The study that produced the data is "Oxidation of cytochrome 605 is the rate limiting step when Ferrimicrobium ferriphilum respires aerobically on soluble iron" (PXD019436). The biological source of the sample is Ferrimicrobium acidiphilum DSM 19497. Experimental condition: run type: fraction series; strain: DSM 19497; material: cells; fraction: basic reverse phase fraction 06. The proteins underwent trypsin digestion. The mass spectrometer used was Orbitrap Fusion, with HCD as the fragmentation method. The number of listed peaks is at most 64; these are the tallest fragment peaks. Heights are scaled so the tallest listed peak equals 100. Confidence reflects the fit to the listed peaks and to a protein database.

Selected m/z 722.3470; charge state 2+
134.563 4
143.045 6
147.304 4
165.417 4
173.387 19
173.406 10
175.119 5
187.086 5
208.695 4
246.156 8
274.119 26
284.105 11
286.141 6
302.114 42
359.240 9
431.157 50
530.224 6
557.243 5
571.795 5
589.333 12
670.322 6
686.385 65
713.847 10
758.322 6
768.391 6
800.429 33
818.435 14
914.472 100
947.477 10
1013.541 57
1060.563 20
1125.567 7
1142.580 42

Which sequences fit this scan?
DWEVNNPTELAR
Probability correct: 99%

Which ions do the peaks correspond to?
- 914.472: y8
- 686.385: y6
- 1013.541: y9
- 431.157: b3
- 302.114: b2
- 1142.580: y10
- 800.429: y7
- 274.119: a2
- 589.333: y5
- 284.105: b2-H2O
- 359.240: y3
- 246.156: y2
- 1125.567: y10-NH3
- 530.224: b4
- 175.119: y1
- 571.795: y10++

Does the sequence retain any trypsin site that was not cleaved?
There are none.

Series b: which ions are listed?
b2, b3 and b4.

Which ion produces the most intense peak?
m/z 914.472 is due to y8, that is, the last 8 residues (NNPTELAR), charge 1+.